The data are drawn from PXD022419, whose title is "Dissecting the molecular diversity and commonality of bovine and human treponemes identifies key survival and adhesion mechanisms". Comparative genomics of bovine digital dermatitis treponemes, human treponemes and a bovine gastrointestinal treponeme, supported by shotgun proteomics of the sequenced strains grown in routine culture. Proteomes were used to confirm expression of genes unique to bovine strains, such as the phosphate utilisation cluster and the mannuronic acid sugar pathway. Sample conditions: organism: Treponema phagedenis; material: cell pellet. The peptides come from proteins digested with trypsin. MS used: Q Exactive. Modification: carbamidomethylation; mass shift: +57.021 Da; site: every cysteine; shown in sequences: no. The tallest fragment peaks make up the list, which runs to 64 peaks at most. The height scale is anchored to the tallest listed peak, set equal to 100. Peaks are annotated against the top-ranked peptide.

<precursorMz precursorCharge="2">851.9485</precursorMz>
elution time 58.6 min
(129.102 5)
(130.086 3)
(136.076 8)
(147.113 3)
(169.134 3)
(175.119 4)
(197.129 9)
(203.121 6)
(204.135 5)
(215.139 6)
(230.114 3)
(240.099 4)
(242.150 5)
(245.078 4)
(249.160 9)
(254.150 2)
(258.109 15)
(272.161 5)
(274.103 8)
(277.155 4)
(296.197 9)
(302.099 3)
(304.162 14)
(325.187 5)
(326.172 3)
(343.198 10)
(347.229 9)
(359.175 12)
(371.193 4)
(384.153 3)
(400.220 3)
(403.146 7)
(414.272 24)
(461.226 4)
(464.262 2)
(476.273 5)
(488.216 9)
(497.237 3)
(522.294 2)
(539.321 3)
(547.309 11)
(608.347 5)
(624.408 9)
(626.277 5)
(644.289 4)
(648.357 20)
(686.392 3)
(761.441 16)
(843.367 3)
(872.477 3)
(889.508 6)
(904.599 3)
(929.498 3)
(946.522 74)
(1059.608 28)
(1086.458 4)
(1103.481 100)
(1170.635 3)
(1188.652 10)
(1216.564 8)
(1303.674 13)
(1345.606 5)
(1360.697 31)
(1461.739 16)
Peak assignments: {"147.113": "y1 +K", "347.229": "y3 +SL", "476.273": "y4 +E", "547.309": "y5 +A", "648.357": "y6 +T", "761.441": "y7 +L", "889.508": "y8 +Q", "946.522": "y9 +G", "1059.608": "y10 +I", "1188.652": "y11 +E", "1303.674": "y12 +D", "1360.697": "y13 +G", "1461.739": "y14 +T", "242.150": "b3 +AGI", "343.198": "b4 +T", "400.220": "b5 +G", "644.289": "b7 +DE", "129.102": "y1-H2O", "130.086": "y1-NH3", "872.477": "y8-NH3", "929.498": "y9-NH3", "1170.635": "y11-H2O", "325.187": "b4-H2O", "497.237": "b6-H2O", "626.277": "b7-H2O", "197.129": "internal IT-H2O", "215.139": "internal IT", "245.078": "internal DE", "254.150": "internal GIT-H2O", "272.161": "internal GIT", "274.103": "internal TGD", "302.099": "internal GDE", "403.146": "internal TGDE"}
Candidates: {"AGITGDEIGQLTAESLK": "99%"}
Modified residues: none
Formula: C72H123N19O28
Calculated monoisotopic mass: 1701.8785 Da
Error: +2.3 ppm
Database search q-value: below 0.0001
From protein: phenylalanine--tRNA ligase (pheS, A0A0B7GVG9)
Order taken from the database: A1-I3, S15-L16